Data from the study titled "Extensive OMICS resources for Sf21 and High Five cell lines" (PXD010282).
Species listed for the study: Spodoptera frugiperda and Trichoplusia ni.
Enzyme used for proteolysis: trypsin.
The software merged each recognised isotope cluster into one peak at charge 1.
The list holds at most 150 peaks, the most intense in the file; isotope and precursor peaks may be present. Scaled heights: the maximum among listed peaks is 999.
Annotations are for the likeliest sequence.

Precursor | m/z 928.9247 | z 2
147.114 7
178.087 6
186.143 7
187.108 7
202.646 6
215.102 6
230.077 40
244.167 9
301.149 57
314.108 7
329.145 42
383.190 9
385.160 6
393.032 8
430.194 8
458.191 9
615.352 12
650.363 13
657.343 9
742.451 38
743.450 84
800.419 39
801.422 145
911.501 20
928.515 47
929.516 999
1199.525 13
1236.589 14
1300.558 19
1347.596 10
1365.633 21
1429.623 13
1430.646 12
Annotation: 147.114 (y1), 650.363 (y5), 1199.525 (y9), 1429.623 (y11), 230.077 (b3), 329.145 (b4), 1236.589 (y10-CH4SO), 1365.633 (y11-CH4SO), 301.149 (a4)
Possible identities:
1. GGDVVETEC(cam)IM(ox)FDQLK [90%]
PTMs: carbamidomethylation on C9 and oxidation on M11; Calculated monoisotopic mass: 1855.8332 Da; Backbone bonds with an ion: 6 of 15; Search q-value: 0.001; Protein: Uncharacterized protein LOC113509034 isoform X3 (LOC113509034, A0A7E5X655); Precursor neutral mass: 1855.835 Da